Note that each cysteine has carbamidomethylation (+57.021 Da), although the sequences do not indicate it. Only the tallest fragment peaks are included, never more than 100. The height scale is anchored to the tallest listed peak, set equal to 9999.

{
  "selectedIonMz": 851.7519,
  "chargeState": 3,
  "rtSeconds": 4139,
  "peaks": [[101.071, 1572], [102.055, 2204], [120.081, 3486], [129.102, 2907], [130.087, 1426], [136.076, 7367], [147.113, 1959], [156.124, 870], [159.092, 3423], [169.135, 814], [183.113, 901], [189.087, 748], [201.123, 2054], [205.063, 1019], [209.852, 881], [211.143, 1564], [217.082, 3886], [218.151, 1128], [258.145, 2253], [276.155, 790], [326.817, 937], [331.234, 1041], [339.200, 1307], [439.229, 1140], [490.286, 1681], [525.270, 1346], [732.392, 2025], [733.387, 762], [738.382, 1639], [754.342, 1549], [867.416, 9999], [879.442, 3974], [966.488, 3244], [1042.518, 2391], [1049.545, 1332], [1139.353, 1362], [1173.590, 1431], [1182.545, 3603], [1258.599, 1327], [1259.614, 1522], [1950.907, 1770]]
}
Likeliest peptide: LPLQGNDEVTDLSEYFNQTIEK
Certainty: 98%
Chemical formula: C112H173N27O41
Calculated mass: 2552.2282 Da
Precursor mass error: +2.2 ppm
Intensity explained: 76%
Bonds covered: 12 of 21
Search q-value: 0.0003
Source protein: Methyl-accepting chemotaxis protein (TPE_1382, S5ZMQ5)
Residues the ladder does not order: L1-P2, L3-D7, T10-D11, S13-E14, N17-Q18, T19-I20
Explained peaks:
101.071  Q immonium
102.055  E immonium
120.081  F immonium
129.102  y1-H2O
130.087  y1-NH3
136.076  Y immonium
147.113  y1
183.113  internal VT-H2O
189.087  internal TD-CO
201.123  internal VT
211.143  b2
217.082  internal TD
258.145  y2-H2O
276.155  y2
339.200  internal PLQ
490.286  y4
732.392  y6
738.382  b7
867.416  b8
879.442  y7
966.488  b9
1042.518  y8
1049.545  b10-H2O
1182.545  b11
1258.599  y10

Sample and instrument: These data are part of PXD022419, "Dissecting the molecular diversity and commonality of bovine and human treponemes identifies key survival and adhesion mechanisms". Recorded for this sample: organism: Treponema pedis; material: cell pellet. Cleavage enzyme: trypsin. The spectra were recorded on Q Exactive.